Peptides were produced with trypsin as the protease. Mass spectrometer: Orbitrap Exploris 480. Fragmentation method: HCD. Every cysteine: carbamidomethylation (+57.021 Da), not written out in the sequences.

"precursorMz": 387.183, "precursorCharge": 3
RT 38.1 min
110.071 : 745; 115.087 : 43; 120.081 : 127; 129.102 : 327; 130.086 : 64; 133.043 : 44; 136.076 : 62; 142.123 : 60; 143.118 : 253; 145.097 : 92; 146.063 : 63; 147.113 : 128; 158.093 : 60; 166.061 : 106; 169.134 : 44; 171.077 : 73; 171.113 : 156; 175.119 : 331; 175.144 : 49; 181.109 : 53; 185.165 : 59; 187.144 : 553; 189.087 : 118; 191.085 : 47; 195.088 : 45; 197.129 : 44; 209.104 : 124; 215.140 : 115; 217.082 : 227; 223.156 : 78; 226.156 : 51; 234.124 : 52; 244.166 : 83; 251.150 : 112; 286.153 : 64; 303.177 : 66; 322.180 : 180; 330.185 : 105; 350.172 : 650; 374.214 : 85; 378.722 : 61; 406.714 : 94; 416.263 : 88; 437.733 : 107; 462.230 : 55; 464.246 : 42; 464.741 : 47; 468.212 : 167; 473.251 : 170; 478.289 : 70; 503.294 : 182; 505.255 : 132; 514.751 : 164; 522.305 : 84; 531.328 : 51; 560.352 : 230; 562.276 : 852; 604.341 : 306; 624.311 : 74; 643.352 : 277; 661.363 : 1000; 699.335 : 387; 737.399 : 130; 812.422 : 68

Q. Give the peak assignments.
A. y(1) = 175.119 | y(2) = 303.177 | y(3) = 374.214 | y(4) = 505.255 | y(5) = 562.276 | y(6) = 699.335 | y(6)^2+ = 350.172 | y(7) = 812.422 | y(7)^2+ = 406.714 | y(9)^2+ = 514.751 | y(1)-17 = 158.093 | y(2)-17 = 286.153 | y(8)-18^2+ = 462.230 | a(2) = 191.085 | immonium H = 110.071

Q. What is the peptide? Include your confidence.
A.
1. MSEIHGMAQR, probability 0.99

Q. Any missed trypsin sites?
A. Zero.